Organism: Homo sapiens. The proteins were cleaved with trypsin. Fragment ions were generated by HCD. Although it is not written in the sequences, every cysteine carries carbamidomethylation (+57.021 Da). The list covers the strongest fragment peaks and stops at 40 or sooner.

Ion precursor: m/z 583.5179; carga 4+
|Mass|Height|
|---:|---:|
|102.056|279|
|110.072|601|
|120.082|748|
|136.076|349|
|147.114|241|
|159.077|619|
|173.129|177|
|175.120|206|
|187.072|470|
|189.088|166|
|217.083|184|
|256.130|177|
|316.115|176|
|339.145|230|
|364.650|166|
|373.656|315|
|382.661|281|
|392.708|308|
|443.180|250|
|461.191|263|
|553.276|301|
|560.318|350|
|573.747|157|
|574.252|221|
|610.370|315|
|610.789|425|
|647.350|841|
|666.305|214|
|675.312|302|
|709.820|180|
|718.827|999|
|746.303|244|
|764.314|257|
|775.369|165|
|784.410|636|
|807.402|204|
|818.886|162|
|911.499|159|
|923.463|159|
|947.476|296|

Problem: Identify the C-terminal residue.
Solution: It is arginine (R).

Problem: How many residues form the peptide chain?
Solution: It has 21 residues.

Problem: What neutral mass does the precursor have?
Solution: In daltons, 2330.042, from (m/z − 1.00728) × 4.

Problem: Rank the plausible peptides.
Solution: EHGHFSSLSQ(deam)DSAYHSGIQSR
ID confidence: 0.99
Lower-ranked matches: none close

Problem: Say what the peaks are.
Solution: 718.827: y13++, 647.350: y6, 120.082: Imm-F, 784.410: y7, 159.077: internal SA, 110.072: Imm-H, 610.789: y11++, 560.318: y5, 136.076: Imm-Y, 392.708: y7++, 675.312: y12++, 553.276: y10++, 947.476: y8, 382.661: b7-H2O++, 102.056: a1, 461.191: b4, 764.314: b7-H2O, 443.180: b4-H2O, 339.145: b6-H2O++, 666.305: y12-H2O++, 175.120: y1, 217.083: internal SQ(deam), 709.820: y13-H2O++, 189.088: internal SQ(deam)-CO, 775.369: y14++, 818.886: y15++

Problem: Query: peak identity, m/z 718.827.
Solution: The signal at m/z 718.827 corresponds to y13++, namely the last 13 residues (SQDSAYHSGIQSR), charge 2+.